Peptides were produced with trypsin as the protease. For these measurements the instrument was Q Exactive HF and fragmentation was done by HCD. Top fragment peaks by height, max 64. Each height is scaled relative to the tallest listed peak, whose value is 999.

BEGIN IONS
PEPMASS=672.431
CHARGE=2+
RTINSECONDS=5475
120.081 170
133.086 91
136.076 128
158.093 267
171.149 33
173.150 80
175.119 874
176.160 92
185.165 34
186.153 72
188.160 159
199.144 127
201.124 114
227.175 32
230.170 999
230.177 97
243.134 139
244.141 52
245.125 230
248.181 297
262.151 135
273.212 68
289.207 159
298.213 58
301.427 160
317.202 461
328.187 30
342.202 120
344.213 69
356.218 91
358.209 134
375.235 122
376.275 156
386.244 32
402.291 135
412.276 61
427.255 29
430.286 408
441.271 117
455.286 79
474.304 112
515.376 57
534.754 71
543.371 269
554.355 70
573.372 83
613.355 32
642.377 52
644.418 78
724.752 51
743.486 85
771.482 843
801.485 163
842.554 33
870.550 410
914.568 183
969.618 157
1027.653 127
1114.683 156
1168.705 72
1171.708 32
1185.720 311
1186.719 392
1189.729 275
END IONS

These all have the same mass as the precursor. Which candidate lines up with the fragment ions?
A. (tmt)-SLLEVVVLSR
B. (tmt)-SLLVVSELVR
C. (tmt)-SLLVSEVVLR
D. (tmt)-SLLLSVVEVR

It is A, (tmt)-SLLEVVVLSR. Matches among the b and y ions: 14 for A, 7 for B, 7 for C and 9 for D.

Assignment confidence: 0.99
Fragment ions: 158.093 (y1-NH3), 171.149 (int(VV-CO)), 175.119 (y1), 199.144 (int(VV)), 201.124 (int(LS)), 227.175 (int(LL)), 230.170 (whole tag), 243.134 (int(LE)), 244.141 (y2-H2O), 245.125 (y2-NH3), 262.151 (y2), 289.207 (a1), 298.213 (int(VVV)), 317.202 (b1), 328.187 (int(EVV)), 342.202 (int(LEV)), 356.218 (int(LLE)), 358.209 (y3-NH3), 375.235 (y3), 402.291 (a2), 412.276 (b2-H2O), 427.255 (int(EVVV)), 430.286 (b2), 441.271 (int(LEVV)), 455.286 (int(LLEV)), 474.304 (y4), 515.376 (a3), 543.371 (b3), 573.372 (y5), 743.486 (a5), 771.482 (b5), 801.485 (y7), 842.554 (a6), 870.550 (b6), 914.568 (y8), 969.618 (b7), 1027.653 (y9)